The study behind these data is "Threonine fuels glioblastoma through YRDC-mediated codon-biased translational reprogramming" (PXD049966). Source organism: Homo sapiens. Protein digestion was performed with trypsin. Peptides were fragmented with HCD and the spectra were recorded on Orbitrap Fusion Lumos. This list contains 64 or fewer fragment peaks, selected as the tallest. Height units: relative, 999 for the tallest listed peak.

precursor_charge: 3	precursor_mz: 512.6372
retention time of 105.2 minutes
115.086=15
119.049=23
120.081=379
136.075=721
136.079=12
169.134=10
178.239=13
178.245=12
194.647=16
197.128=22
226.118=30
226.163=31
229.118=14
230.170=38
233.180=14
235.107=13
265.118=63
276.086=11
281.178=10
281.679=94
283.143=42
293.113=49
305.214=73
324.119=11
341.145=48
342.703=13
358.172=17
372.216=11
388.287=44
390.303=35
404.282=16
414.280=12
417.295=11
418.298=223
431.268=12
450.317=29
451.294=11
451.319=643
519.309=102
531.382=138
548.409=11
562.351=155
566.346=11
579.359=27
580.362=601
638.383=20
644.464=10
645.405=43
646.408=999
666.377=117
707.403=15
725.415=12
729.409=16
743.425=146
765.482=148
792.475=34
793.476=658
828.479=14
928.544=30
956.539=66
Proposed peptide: (tmtpro)-LIDFYEK(tmtpro)
How sure: 0.60
Could also be: (tmtpro)-LLDFYEK(tmtpro), probability 0.35
Precursor neutral mass: 1534.890 Da
Peak annotations, assuming the first: {"646.408": "b3", "136.075": "Imm-Y", "793.476": "b4", "451.319": "y1", "580.362": "y2", "120.081": "Imm-F", "418.298": "b1", "562.351": "y2-H2O", "765.482": "a4", "743.425": "y3", "531.382": "b2", "281.679": "y2-H2O++", "305.214": "tag ion", "956.539": "b5", "265.118": "int. YE-CO", "293.113": "int. YE", "390.303": "a1", "226.163": "y1++", "928.544": "a5", "229.118": "int. ID", "725.415": "y3-H2O", "372.216": "y3++"}